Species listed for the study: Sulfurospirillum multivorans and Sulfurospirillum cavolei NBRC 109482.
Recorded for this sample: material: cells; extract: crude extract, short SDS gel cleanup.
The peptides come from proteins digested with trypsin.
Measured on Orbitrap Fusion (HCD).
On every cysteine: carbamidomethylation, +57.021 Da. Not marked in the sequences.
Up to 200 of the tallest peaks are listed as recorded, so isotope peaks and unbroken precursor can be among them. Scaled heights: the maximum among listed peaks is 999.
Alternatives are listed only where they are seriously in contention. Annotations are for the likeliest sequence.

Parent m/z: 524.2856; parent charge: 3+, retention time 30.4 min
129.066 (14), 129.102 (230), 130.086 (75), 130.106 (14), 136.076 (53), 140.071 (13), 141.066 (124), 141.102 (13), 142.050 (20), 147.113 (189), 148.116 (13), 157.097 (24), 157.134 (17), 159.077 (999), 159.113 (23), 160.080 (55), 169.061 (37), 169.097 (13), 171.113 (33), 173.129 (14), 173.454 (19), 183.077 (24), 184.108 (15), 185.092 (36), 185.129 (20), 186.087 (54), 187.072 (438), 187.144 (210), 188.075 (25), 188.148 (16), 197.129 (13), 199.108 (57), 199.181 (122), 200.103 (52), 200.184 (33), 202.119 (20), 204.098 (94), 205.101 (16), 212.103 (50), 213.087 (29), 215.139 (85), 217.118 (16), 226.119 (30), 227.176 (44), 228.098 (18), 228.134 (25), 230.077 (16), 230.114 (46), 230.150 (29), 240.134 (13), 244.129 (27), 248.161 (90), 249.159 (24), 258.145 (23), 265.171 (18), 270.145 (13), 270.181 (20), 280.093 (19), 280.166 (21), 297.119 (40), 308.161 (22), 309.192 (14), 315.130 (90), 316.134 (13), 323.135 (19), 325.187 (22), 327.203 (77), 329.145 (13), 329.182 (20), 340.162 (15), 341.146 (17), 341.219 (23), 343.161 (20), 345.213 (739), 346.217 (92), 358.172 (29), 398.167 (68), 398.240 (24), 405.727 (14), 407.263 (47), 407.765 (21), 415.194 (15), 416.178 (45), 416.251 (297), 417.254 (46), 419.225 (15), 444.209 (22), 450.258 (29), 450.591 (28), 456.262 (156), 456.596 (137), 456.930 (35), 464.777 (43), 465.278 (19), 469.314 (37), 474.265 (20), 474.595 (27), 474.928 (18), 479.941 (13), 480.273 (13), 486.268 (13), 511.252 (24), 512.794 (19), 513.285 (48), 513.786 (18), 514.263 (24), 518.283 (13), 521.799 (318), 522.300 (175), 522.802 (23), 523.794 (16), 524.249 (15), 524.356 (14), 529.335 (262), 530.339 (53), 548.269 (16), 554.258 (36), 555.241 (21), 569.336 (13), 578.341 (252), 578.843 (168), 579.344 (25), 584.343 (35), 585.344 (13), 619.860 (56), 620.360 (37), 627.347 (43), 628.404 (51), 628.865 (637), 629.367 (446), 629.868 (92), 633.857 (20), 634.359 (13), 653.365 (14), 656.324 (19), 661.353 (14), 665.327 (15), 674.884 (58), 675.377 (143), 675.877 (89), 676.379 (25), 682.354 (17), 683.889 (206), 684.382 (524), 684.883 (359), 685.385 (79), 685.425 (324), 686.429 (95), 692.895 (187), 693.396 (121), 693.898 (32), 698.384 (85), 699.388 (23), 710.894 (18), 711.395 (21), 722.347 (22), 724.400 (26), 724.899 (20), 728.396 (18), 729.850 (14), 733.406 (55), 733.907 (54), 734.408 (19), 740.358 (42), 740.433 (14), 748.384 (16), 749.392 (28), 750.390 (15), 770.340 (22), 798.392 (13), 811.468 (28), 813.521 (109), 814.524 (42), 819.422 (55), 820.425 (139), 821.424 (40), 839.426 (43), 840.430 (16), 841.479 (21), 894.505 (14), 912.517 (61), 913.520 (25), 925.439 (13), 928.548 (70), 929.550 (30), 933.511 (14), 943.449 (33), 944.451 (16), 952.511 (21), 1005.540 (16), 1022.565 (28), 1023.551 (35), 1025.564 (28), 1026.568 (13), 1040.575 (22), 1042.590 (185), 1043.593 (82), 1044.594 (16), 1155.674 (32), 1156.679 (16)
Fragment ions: 147.113 is y1 +K; 248.161 is y2 +T; 345.213 is y3 +P; 416.251 is y4 +A; 529.335 is y5 +L; 265.171 is y5²⁺; 628.404 is y6 +V; 685.425 is y7 +G; 813.521 is y8 +K; 407.263 is y8²⁺; 928.548 is y9 +D; 464.777 is y9²⁺; 1042.590 is y10 +N; 521.799 is y10²⁺; 1155.674 is y11 +I; 578.341 is y11²⁺; 628.865 is y12²⁺ +T; 692.895 is y13²⁺ +Q; 187.072 is b2 +DA; 315.130 is b3 +Q; 416.178 is b4 +T; 943.449 is b9; 129.102 is y1-H2O; 130.086 is y1-NH3; 230.150 is y2-H2O; 327.203 is y3-H2O; 398.240 is y4-H2O; 456.262 is y9-NH3²⁺; 1025.564 is y10-NH3; 512.794 is y10-H2O²⁺; 513.285 is y10-NH3²⁺; 569.336 is y11-H2O²⁺; 619.860 is y12-H2O²⁺; 683.889 is y13-H2O²⁺; 684.382 is y13-NH3²⁺; 169.061 is b2-H2O; 297.119 is b3-H2O; 398.167 is b4-H2O; 511.252 is b5-H2O; 925.439 is b9-H2O; 159.077 is a2; 518.283 is prec-H2O³⁺; 141.102 is int AP-CO; 157.097 is int GV; 157.134 is int LA-CO; 169.097 is int AP; 171.113 is int PT-CO; 185.129 is int LA; 187.144 is int TI-CO; 197.129 is int TI-H2O; 199.108 is int PT; 200.103 is int AQ; 202.119 is int QT-CO; 212.103 is int QT-H2O; 215.139 is int TI; 228.134 is int IN; 230.077 is int ND; 230.114 is int QT; 244.129 is int DK; 270.145 is int APT; 270.181 is int GVL; 329.182 is int TIN; 341.219 is int GVLA; 343.161 is int IND; 358.172 is int NDK; 415.194 is int NDKG; 444.209 is int TIND; 130.106 is y1-H2O iso1; 148.116 is y1 iso1; 160.080 is a2 iso1; 188.075 is b2 iso1; 188.148 is int TI-CO iso1; 316.134 is b3 iso1; 346.217 is y3 iso1; 407.765 is y8²⁺ iso1; 417.254 is y4 iso1; 465.278 is y9²⁺ iso1; 513.786 is y10-NH3²⁺ iso1; 522.300 is y10²⁺ iso1; 522.802 is y10²⁺ iso2; 530.339 is y5 iso1; 578.843 is y11²⁺ iso1; 579.344 is y11²⁺ iso2; 620.360 is y12-H2O²⁺ iso1; 629.367 is y12²⁺ iso1; 629.868 is y12²⁺ iso2; 684.883 is y13-NH3²⁺ iso1; 685.385 is y13-NH3²⁺ iso2; 686.429 is y7 iso1; 693.396 is y13²⁺ iso1; 693.898 is y13²⁺ iso2; 814.524 is y8 iso1; 929.550 is y9 iso1; 944.451 is b9 iso1; 1026.568 is y10-NH3 iso1; 1043.593 is y10 iso1; 1044.594 is y10 iso2; 1156.679 is y11 iso1
Candidate sequences:
1) DAQTINDKGVLAPTK: confident, 99%
Mods: none
Molecular formula: C67H115N19O24
Monoisotopic mass: 1569.8362 Da
Matched intensity: 76%
Bonds covered: 13 of 14
Source protein: Membrane-bound NiFe hydrogenase large subunit (hydB, A0AA86DZD7)
Protein positions: 356-370
Species: Sulfurospirillum multivorans
Precursor neutral mass: 1569.835 Da
Residues the ladder does not order: D1-A2
Probable co-eluting peptide: LIASLEANSK, 2+, precursor 523.30. Ions: 227.176 is b2; 419.225 is y4; 548.269 is y5; 661.353 is y6; 748.384 is y7; 819.422 is y8